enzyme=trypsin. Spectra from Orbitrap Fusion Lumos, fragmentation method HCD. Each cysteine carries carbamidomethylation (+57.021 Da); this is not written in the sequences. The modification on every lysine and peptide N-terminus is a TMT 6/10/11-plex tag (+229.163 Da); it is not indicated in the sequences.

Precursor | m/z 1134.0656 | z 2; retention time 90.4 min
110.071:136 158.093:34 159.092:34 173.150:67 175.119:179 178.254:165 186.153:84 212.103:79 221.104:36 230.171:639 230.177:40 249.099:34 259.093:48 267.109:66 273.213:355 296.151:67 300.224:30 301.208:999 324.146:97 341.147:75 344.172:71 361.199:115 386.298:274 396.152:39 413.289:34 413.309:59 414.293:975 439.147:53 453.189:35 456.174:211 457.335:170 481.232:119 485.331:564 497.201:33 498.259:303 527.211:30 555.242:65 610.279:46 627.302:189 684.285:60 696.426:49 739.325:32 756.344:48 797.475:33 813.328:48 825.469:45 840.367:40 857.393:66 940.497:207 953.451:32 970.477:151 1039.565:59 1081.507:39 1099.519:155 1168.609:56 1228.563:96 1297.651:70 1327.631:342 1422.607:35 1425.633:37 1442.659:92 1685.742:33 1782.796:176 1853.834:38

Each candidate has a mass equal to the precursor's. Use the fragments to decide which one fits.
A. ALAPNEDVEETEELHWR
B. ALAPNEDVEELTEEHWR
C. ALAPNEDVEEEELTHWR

(B)

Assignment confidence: secure
Fragment matches: imm H = 110.071 | y1-NH3 = 158.093 | imm W = 159.092 | y1 = 175.119 | int(PN) = 212.103 | cleaved tag = 230.171 | int(EH-H2O) = 249.099 | int(EE) = 259.093 | int(EH) = 267.109 | a1 = 273.213 | int(HW-CO) = 296.151 | b1 = 301.208 | int(HW) = 324.146 | int(PNE) = 341.147 | y2-NH3 = 344.172 | y2 = 361.199 | a2 = 386.298 | int(EEH) = 396.152 | b2 = 414.293 | int(EHW) = 453.189 | int(PNED) = 456.174 | a3 = 457.335 | y3-NH3 = 481.232 | b3 = 485.331 | int(TEEH) = 497.201 | y3 = 498.259 | int(PNEDV) = 555.242 | y4-NH3 = 610.279 | y4 = 627.302 | int(PNEDVE) = 684.285 | b5 = 696.426 | y5-NH3 = 739.325 | y5 = 756.344 | a6 = 797.475 | b6 = 825.469 | y6-NH3 = 840.367 | y6 = 857.393 | b7 = 940.497 | y7-NH3 = 953.451 | y7 = 970.477 | b8 = 1039.565 | y8-H2O = 1081.507 | y8 = 1099.519 | b9 = 1168.609 | y9 = 1228.563 | b10 = 1297.651 | y10 = 1327.631 | y11-NH3 = 1425.633 | y11 = 1442.659 | y13 = 1685.742 | y14 = 1782.796 | y15 = 1853.834